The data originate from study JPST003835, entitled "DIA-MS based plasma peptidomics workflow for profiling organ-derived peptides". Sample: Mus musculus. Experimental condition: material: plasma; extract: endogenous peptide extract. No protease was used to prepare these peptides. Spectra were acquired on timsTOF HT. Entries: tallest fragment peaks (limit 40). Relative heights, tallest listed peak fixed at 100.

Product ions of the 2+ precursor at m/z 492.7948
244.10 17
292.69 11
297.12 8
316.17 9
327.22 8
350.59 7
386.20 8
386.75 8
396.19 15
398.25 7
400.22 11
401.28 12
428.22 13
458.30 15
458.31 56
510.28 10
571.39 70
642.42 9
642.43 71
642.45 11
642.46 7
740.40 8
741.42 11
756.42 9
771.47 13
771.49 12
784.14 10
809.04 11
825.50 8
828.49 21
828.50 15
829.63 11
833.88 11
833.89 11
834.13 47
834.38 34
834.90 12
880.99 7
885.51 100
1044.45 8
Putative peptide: VGGEALGRLL
Match confidence: firm
Also possible: -
Chemical formula: C43H77N13O13
Error: -1.4 ppm
Explained intensity: 51%
Cleavages seen: 8 of 9
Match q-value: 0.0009
Annotated peaks:
int. LGR 327.22
b5-H2O 396.19
int. ALGR 398.25
y3 401.28
y4 458.31
y5 571.39
y6 642.43
b8 740.40
y7 771.47
y8 828.49
y9 885.51